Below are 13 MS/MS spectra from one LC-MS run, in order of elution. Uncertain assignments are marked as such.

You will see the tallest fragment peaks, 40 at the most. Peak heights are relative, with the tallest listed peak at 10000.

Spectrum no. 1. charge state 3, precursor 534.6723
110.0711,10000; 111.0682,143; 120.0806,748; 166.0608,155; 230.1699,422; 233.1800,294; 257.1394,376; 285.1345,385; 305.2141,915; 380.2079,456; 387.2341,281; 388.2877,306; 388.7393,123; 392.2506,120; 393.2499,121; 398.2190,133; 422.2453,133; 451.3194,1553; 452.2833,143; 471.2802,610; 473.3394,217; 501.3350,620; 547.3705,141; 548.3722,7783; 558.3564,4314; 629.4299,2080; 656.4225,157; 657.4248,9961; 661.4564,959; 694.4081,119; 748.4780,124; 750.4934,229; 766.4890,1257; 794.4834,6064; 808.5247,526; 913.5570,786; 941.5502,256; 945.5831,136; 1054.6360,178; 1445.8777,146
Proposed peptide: (tmtpro)-PVGVHFLPK(tmtpro)
Match confidence: near certain
Bond coverage: 7 of 8; Termini: one end was not made by the enzyme
Matched peaks:
110.0711 → imm(H)
657.4248 → b4+
548.3722 → y2+
794.4834 → b5+
558.3564 → b3+
629.4299 → a4+
451.3194 → y1+
766.4890 → a5+
661.4564 → y3+
305.2141 → tag ion
913.5570 → a6+
120.0806 → imm(F)
501.3350 → b2+
471.2802 → b6++
808.5247 → y4+
285.1345 → HF internal
257.1394 → HF-CO internal
941.5502 → b6+
473.3394 → a2+
1054.6360 → b7+
945.5831 → y5+
398.2190 → HFL internal
388.7393 → b5-H2O++

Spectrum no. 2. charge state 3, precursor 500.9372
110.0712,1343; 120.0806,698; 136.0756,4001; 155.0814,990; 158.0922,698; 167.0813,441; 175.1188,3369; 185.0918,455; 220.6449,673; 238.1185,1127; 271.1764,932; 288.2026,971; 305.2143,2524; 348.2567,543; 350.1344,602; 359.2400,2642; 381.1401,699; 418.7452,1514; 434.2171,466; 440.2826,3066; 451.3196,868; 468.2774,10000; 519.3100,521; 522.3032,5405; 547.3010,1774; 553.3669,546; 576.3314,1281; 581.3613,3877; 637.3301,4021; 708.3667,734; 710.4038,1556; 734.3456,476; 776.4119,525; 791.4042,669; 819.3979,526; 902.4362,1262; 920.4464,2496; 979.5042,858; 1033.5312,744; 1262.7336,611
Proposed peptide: (tmtpro)-YLET(-h2o)ADYAIR
Match confidence: very likely
Bond coverage: 9 of 9
Matched peaks:
468.2774 → b1+
522.3032 → y4+
637.3301 → y5+
136.0756 → imm(Y)
581.3613 → b2+
175.1188 → y1+
440.2826 → a1+
359.2400 → y3+
305.2143 → tag ion
920.4464 → y8+
710.4038 → b3+
902.4362 → y8-H2O+
155.0814 → T(-h2o)A internal
288.2026 → y2+
271.1764 → y2-NH3+
979.5042 → b6+
1033.5312 → y9+
708.3667 → y6+
158.0922 → y1-NH3+
791.4042 → y7+
350.1344 → ADY internal
553.3669 → a2+

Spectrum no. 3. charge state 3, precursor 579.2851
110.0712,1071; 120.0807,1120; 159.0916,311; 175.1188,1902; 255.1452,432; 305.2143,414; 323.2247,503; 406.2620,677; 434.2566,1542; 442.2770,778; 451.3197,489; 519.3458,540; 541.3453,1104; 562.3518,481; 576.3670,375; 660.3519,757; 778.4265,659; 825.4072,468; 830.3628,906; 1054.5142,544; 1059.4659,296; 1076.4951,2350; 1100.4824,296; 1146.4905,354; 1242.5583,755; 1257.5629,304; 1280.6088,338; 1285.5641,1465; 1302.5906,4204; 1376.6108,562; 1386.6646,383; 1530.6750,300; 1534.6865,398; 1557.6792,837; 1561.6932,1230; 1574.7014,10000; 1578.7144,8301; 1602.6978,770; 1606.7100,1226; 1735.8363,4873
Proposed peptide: (tmtpro)-EPETQPVC(cam)FFR + a sodium ion in place of a proton (+21.982 Da) (site open)
Match confidence: long shot
Matched peaks:
1735.8363 → parent+
1302.5906 → y10+
175.1188 → y1+
434.2566 → b1+
1285.5641 → y10-NH3+
120.0807 → imm(F)
406.2620 → a1+
1054.5142 → y8+
825.4072 → y6+
305.2143 → tag ion

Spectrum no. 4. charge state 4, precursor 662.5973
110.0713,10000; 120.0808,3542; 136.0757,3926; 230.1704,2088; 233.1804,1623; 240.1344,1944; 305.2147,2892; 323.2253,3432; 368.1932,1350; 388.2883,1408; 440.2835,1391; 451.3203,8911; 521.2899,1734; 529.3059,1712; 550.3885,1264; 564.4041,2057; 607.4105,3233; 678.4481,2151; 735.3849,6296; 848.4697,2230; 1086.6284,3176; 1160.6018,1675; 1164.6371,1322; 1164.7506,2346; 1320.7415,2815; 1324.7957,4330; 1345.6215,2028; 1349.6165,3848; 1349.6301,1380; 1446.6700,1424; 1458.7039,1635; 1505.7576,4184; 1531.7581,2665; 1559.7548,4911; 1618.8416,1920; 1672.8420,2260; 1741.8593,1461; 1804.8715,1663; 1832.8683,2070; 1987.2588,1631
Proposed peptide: (tmtpro)-SEVDLYNSDPLIC(cam)HAGVK(tmtpro) with a sodium ion in place of a proton (+21.982 Da) (unlocalised)
Match confidence: very likely
Matched peaks:
110.0713 → imm(H)
451.3203 → y1+
735.3849 → b4+
1559.7548 → b11+
136.0757 → imm(Y)
1349.6165 → b9+
607.4105 → y3+
305.2147 → tag ion
1531.7581 → a11+
1672.8420 → b12+
848.4697 → b5+
678.4481 → y4+
1832.8683 → b13+
1618.8416 → y12-H2O+
521.2899 → b2+
1804.8715 → a13+
1446.6700 → b10+
550.3885 → y2+

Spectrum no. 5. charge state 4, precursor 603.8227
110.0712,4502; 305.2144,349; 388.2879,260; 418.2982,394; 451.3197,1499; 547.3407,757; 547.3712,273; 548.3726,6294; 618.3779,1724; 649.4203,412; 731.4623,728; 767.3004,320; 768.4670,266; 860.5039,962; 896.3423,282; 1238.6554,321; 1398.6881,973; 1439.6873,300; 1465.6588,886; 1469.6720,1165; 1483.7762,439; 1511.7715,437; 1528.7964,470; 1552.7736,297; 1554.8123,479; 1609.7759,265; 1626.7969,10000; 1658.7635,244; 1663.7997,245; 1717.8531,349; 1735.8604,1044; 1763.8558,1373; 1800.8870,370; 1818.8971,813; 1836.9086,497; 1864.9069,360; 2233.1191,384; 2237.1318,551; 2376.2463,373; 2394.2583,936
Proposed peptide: (tmtpro)-LEALELNEC(cam)IDHTPK(tmtpro) with a sodium ion in place of a proton (+21.982 Da) (unlocalised)
Match confidence: very likely
Matched peaks:
1626.7969 → b11+
548.3726 → y2+
110.0712 → imm(H)
618.3779 → b3+
451.3197 → y1+
1763.8558 → b12+
1735.8604 → a12+
1398.6881 → b9+
860.5039 → b5+
547.3407 → b2+
731.4623 → b4+
1836.9086 → a13+
1483.7762 → a10+
1511.7715 → b10+
649.4203 → y3+
418.2982 → b1+
1864.9069 → b13+
305.2144 → tag ion
1238.6554 → b8+
1439.6873 → y9+
1552.7736 → y10+
768.4670 → y4-H2O+
1609.7759 → b11-NH3+
1663.7997 → y11-H2O+

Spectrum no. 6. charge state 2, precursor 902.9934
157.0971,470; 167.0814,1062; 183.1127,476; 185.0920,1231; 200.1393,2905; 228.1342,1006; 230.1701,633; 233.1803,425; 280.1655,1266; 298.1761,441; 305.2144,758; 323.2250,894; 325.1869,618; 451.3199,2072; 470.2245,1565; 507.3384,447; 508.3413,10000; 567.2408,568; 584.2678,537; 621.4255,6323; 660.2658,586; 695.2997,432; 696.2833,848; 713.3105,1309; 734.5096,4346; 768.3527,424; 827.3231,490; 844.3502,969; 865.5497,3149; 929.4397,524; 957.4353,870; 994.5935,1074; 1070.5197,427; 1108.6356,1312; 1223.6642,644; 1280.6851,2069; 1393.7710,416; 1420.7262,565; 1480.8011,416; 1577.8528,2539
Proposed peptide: NLPSLGDNEMLIGK(tmtpro)
Match confidence: near certain
Bond coverage: 12 of 13
Matched peaks:
508.3413 → y2+
621.4255 → y3+
734.5096 → y4+
865.5497 → y5+
200.1393 → a2+
1577.8528 → y12+
451.3199 → y1+
1280.6851 → y9+
470.2245 → PSLGD internal
1108.6356 → y7+
280.1655 → LPS-H2O internal
185.0920 → PS internal
994.5935 → y6+
167.0814 → PS-H2O internal
228.1342 → b2+
305.2144 → tag ion
1223.6642 → y8+
325.1869 → b3+
584.2678 → PSLGDN internal
157.0971 → PS-CO internal
298.1761 → LPS internal
1393.7710 → y10+
1480.8011 → y11+

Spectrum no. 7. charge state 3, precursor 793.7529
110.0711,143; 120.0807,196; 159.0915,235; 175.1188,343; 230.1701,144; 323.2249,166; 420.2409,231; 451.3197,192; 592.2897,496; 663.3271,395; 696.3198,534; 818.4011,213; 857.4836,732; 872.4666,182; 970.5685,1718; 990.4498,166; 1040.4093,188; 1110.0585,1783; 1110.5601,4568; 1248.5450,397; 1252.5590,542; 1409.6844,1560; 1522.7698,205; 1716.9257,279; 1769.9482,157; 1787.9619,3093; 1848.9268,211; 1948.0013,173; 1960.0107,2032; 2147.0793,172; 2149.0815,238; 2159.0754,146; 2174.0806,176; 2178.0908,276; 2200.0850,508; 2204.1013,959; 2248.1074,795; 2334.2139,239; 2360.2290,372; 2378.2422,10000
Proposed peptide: (tmtpro)-DGDAPLTAAGVDLPGTAVLSGR, carrying a sodium ion in place of a proton (+21.982 Da) at an undetermined site
Match confidence: toss-up
Matched peaks:
1787.9619 → y19+
1960.0107 → y21+
970.5685 → y10+
1409.6844 → b12+
857.4836 → y9+
592.2897 → b3+
663.3271 → b4+
175.1188 → y1+
1716.9257 → y18+
420.2409 → b1+
1848.9268 → b17+
1522.7698 → b13+
1948.0013 → b18+
1769.9482 → y19-H2O+

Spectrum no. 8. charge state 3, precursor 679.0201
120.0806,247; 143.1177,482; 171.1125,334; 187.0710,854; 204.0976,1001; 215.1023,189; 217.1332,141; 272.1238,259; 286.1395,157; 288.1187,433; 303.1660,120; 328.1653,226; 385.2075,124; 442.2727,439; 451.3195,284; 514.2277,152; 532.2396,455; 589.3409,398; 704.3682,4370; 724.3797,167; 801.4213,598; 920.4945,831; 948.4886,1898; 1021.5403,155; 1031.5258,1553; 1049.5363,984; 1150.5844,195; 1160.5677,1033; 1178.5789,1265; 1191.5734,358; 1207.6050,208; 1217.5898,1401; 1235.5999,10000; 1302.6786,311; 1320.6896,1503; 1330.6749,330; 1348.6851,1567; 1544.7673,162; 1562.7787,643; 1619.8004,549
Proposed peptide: (tmtpro)-HFDPFTEGIVDGIVAN
Match confidence: near certain
Bond coverage: 14 of 15; Termini: one end was not made by the enzyme
Matched peaks:
1235.5999 → b8+
704.3682 → b3+
948.4886 → b5+
1348.6851 → b9+
1031.5258 → b6-H2O+
1320.6896 → a9+
1217.5898 → b8-H2O+
1178.5789 → b7+
1160.5677 → b7-H2O+
204.0976 → y2+
1049.5363 → b6+
187.0710 → y2-NH3+
920.4945 → a5+
1562.7787 → b11+
801.4213 → b4+
1619.8004 → b12+
143.1177 → GI-CO internal
532.2396 → PFTEG internal
442.2727 → b1+
288.1187 → TEG internal
589.3409 → b2+
171.1125 → GI internal
1330.6749 → b9-H2O+
272.1238 → VDG internal
120.0806 → imm(F)
1207.6050 → a8+
1150.5844 → a7+
215.1023 → VD internal
724.3797 → b10++
1544.7673 → b11-H2O+
286.1395 → y3-NH3+
1021.5403 → a6+
385.2075 → GIVD internal
303.1660 → y3+

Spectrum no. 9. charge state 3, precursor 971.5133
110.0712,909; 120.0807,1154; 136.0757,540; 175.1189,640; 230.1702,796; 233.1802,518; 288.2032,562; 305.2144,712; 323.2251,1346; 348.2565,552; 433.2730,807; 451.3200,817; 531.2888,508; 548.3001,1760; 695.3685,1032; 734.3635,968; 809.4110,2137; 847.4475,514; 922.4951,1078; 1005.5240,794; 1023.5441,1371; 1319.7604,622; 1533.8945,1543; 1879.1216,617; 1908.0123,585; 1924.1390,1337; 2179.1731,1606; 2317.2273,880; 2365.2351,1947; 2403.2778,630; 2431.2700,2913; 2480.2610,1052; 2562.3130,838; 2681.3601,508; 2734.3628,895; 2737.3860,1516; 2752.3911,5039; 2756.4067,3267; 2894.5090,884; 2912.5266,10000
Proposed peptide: (tmtpro)-QN(deam)ADISAMQDTINK(tmtpro)LENELR
Match confidence: near certain
Bond coverage: 10 of 19
Matched peaks:
2912.5266 → parent+
2365.2351 → y18+
548.3001 → b2+
2179.1731 → y16+
1533.8945 → y10+
2480.2610 → y19+
734.3635 → b4+
433.2730 → b1+
1005.5240 → b7+
305.2144 → tag ion
175.1189 → y1+
1319.7604 → y8+
1908.0123 → y13+
288.2032 → y2+
847.4475 → b5+
531.2888 → y4+

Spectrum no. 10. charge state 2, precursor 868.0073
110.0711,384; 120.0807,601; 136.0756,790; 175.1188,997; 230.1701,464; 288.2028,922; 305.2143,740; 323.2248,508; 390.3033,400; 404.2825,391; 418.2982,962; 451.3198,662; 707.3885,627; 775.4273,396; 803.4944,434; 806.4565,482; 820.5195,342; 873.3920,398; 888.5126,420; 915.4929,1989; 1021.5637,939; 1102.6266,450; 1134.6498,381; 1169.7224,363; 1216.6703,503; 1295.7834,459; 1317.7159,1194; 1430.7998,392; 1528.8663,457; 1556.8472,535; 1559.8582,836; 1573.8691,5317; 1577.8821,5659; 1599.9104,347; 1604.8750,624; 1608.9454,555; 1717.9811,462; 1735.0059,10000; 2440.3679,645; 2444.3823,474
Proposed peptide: (tmtpro)-LTNGIW(diox)ILAELR
Match confidence: very likely
Bond coverage: 8 of 11
Matched peaks:
1735.0059 → parent+
915.4929 → y7-NH3+
1317.7159 → y11+
175.1188 → y1+
418.2982 → b1+
1021.5637 → b6+
288.2028 → y2+
305.2143 → tag ion
1216.6703 → y10+
1102.6266 → y9+
803.4944 → b5+
390.3033 → a1+
1134.6498 → b7+

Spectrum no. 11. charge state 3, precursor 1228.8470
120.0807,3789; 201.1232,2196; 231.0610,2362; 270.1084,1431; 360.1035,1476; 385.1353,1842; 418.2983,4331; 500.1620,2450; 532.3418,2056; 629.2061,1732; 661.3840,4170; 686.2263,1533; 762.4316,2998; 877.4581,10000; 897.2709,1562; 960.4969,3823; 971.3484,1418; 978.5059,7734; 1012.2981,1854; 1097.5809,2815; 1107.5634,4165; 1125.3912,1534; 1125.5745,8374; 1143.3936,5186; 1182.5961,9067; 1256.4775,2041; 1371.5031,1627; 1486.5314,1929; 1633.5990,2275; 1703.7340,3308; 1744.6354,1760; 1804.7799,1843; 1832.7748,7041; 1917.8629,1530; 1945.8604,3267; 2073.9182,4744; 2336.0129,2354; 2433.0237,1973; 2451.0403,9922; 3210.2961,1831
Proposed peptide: (tmtpro)-INETDTFGPGDDDEIQFDDIGDDDEDIDDI with a sodium ion in place of a proton (+21.982 Da); the site is not settled
Match confidence: very likely
Matched peaks:
877.4581 → b5+
2451.0403 → b19+
1182.5961 → b8+
1125.5745 → b7+
978.5059 → b6+
1832.7748 → b14+
2073.9182 → b16+
418.2983 → b1+
661.3840 → b3+
1107.5634 → b7-H2O+
960.4969 → b6-H2O+
120.0807 → imm(F)
1703.7340 → b13+
1945.8604 → b15+
762.4316 → b4+
1097.5809 → a7+
231.0610 → DD internal
2336.0129 → b18+
532.3418 → b2+
2433.0237 → b19-H2O+
1804.7799 → a14+
3210.2961 → b26+
1917.8629 → a15+
360.1035 → DDE internal
270.1084 → PGD internal

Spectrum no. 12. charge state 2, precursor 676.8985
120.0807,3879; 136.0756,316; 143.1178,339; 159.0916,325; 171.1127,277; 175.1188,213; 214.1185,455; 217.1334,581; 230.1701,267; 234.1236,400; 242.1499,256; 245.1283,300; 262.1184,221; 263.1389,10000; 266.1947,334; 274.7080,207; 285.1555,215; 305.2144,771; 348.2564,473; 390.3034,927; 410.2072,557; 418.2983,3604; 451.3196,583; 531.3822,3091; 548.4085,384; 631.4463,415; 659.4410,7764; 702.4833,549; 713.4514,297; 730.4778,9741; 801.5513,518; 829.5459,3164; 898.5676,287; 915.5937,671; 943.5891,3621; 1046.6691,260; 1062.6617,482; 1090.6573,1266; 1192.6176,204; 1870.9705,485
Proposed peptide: (tmtpro)-ILQAVNFPF
Match confidence: near certain
Bond coverage: 7 of 8; Termini: one end was not made by the enzyme
Matched peaks:
263.1389 → y2+
730.4778 → b4+
659.4410 → b3+
120.0807 → imm(F)
943.5891 → b6+
418.2983 → b1+
829.5459 → b5+
531.3822 → b2+
1090.6573 → b7+
390.3034 → a1+
305.2144 → tag ion
915.5937 → a6+
410.2072 → y3+
702.4833 → a4+
801.5513 → a5+
1062.6617 → a7+
214.1185 → VN internal
631.4463 → a3+
234.1236 → NF-CO internal
143.1178 → AV-CO internal
245.1283 → y2-H2O+
713.4514 → b4-NH3+
171.1127 → AV internal
242.1499 → LQ internal
262.1184 → NF internal
285.1555 → AVN internal

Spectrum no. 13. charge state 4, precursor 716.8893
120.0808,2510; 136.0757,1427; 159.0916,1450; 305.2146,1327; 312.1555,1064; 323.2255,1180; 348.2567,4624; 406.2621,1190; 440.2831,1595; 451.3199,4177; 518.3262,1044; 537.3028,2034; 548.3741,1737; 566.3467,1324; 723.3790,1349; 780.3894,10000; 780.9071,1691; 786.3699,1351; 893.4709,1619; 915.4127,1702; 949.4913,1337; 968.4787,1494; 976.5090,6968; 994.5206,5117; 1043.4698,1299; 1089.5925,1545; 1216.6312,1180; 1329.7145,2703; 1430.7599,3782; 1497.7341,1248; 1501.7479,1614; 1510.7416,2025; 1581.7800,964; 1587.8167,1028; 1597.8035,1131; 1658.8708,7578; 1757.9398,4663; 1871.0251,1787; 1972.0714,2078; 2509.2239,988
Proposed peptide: no confident match

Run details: The analysed material came from Rattus norvegicus. Sample conditions: material: hippocampus; time: aged (70 weeks old at start); tmt mix: ethanol gavage and water gavage rats; fraction: 21. The proteins were cleaved with trypsin. Acquired on Q Exactive HF.